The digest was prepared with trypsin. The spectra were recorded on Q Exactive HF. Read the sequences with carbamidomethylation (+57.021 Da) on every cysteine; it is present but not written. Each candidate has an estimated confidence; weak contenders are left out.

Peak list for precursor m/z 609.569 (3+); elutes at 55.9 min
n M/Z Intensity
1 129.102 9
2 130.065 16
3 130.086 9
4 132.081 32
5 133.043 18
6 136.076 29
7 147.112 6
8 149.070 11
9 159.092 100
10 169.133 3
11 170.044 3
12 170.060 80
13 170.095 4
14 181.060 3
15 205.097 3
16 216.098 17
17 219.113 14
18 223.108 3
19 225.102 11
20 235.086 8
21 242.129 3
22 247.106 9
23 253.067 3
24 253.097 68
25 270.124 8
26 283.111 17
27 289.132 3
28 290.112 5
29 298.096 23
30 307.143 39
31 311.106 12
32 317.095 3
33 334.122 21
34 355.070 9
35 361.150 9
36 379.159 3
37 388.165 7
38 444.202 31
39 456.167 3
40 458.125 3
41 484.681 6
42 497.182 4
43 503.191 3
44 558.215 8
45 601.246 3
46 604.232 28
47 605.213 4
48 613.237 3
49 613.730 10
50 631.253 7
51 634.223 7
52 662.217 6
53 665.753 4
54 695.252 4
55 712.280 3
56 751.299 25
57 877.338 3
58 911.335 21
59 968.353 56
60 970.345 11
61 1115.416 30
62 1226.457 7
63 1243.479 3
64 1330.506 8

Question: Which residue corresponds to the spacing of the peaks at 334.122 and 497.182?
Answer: The gap comes to 163.060. The residue that fits is tyrosine (Y), residue mass 163.063.

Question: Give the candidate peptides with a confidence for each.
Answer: WM[Oxidation]YSQFGCFCHCK (0.99)

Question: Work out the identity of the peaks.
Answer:
y1-H2O 129.102
y1-NH3 130.086
immonium C(cam) 133.043
immonium Y 136.076
y1 147.112
immonium W 159.092
int. FG 205.097
int. SQ 216.098
b2-CH4SO 270.124
int. M[Oxidation]Y-CO 283.111
y2-H2O 289.132
y2-NH3 290.112
int. CH 298.096
y2 307.143
int. M[Oxidation]Y 311.106
b2 334.122
int. YSQ-H2O 361.150
int. YSQ 379.159
y3 444.202
y6²⁺ 456.167
int. CHC 458.125
y7²⁺ 484.681
b3 497.182
y8²⁺ 558.215
y4 604.232
y9-NH3²⁺ 613.730
y10²⁺ 665.753
b5-NH3 695.252
b5 712.280
y5 751.299
y6 911.335
y7 968.353
y8 1115.416
y9-NH3 1226.457
y9 1243.479
y10 1330.506